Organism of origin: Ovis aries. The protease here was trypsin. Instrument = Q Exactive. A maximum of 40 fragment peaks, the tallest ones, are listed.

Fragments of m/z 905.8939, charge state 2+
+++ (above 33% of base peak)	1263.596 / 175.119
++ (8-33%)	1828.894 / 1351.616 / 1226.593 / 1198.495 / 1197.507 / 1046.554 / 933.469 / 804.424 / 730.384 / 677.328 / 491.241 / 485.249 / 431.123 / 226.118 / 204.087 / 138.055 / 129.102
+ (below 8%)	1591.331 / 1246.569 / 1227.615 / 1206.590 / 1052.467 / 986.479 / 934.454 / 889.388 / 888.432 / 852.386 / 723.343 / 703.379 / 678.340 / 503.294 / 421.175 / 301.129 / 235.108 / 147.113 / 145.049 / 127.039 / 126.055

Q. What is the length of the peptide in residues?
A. 16 residues in total.

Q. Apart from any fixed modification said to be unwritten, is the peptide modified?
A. Yes. On the peptide: carbamidomethylation on C7.

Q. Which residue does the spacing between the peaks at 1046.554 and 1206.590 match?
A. The residue mass of cysteine (C) with carbamidomethylation is 160.031, which matches the gap of 160.036.

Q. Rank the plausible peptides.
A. {"MDDSVGC(cam)LETAEEAKR": "90%"}

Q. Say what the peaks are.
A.
| m/z | ion |
|---|---|
| 1263.596 | y11 |
| 175.119 | y1 |
| 1046.554 | y9 |
| 804.424 | y7 |
| 933.469 | y8 |
| 431.123 | b4-H2O |
| 1206.590 | y10 |
| 703.379 | y6 |
| 503.294 | y4 |
| 1246.569 | y11-NH3 |

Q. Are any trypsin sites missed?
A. Cleavage did not occur after K15; the total is 1.

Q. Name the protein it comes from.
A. Myosin heavy chain 9 (MYH9, A0AC11EAG0), residues 1394 to 1409 (shared; other genes: 1).

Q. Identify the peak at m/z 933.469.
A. m/z 933.469, ion y8, the last 8 residues (ETAEEAKR), charge 1+.

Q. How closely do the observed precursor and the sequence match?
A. That is an error of -7.8 ppm, since the calculated m/z is 905.9009.